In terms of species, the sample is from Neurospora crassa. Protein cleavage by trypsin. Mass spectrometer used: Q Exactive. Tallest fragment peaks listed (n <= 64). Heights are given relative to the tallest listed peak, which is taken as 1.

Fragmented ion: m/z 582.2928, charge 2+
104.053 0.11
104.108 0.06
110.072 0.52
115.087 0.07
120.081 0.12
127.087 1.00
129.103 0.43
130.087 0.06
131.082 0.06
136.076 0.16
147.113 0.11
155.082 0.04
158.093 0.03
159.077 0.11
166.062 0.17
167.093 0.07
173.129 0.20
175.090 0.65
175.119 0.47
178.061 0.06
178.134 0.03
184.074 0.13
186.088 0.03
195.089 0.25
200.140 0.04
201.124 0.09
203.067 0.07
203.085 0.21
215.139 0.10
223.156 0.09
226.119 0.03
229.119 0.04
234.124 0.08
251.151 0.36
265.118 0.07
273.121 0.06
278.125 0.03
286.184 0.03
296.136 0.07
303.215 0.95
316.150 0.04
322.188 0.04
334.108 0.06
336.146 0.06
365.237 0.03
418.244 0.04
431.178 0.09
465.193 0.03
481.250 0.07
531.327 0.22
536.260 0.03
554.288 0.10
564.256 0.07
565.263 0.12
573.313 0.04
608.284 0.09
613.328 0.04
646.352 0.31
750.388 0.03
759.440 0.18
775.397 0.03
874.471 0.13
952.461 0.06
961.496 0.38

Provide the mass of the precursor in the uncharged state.
A neutral mass of 1162.571 Da follows from (m/z − 1.00728) × 2.

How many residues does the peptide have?
Length: 10 residues.

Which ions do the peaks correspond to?
y1 at 175.119; y2 at 303.215; y3 at 418.244; y4 at 531.327; y5 at 646.352; y6 at 759.440; y7 at 874.471; y8 at 961.496; y8^2 at 481.250; b2 at 203.085; y1-17 at 158.093; y2-17 at 286.184; a2 at 175.090; internal SDL at 316.150; internal MSD at 334.108; internal SDLD at 431.178; M immonium at 104.053

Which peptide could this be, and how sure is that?
AMSDLDIDKR
Confidence: confident
Alternatives: none

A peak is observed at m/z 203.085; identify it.
The annotation at m/z 203.085 is b2, which stands for the first 2 residues (AM), charge 1+.

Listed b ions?
b2.

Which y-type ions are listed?
y1, y2, y3, y4, y5, y6, y7 and y8.

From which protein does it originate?
Cystathionine beta-lyase (NCU00522, Q7SCL5), residues 378 to 387.